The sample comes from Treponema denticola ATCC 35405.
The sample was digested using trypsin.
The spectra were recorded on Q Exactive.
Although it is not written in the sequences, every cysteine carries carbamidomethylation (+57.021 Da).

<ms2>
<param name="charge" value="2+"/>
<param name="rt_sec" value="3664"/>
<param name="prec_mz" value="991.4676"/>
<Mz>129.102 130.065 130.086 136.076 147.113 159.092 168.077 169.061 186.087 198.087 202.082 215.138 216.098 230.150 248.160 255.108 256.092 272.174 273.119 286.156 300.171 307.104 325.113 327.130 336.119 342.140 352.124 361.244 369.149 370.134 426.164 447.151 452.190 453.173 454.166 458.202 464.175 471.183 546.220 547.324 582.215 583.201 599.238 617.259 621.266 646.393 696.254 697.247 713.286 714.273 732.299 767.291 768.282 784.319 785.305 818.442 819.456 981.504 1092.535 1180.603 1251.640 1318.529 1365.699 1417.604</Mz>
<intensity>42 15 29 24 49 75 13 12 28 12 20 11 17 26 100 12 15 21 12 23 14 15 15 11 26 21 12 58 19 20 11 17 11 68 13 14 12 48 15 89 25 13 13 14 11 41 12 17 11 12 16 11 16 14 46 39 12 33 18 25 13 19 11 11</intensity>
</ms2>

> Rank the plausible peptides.
QGSNTENAAQYGDVWLTK
Conf.: 0.99
Alternatives: n/a

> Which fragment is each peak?
129.102 y1-H2O, 130.086 y1-NH3, 136.076 imm. Y, 147.113 y1, 159.092 imm. W, 168.077 b2-H2O, 169.061 b2-NH3, 186.087 b2, 198.087 NT-H2O internal, 202.082 SN internal, 215.138 LT internal, 216.098 NT internal, 230.150 y2-H2O, 248.160 y2, 255.108 b3-H2O, 256.092 b3-NH3, 272.174 WL-CO internal, 273.119 b3, 286.156 VW internal, 300.171 WL internal, 336.119 YGD internal, 361.244 y3, 369.149 b4-H2O, 370.134 b4-NH3, 458.202 GDVW internal, 464.175 QYGD internal, 471.183 b5-NH3, 547.324 y4, 599.238 b6-H2O, 617.259 b6, 646.393 y5, 713.286 b7-H2O, 714.273 b7-NH3, 784.319 b8-H2O, 785.305 b8-NH3, 818.442 y7, 981.504 y8, 1092.535 y9-NH3, 1180.603 y10, 1251.640 y11, 1318.529 b13-H2O, 1417.604 b14-H2O

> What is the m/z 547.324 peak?
At m/z 547.324 the ion is y4, which denotes the last 4 residues (WLTK), charge 1+.

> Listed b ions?
b2, b3 and b6.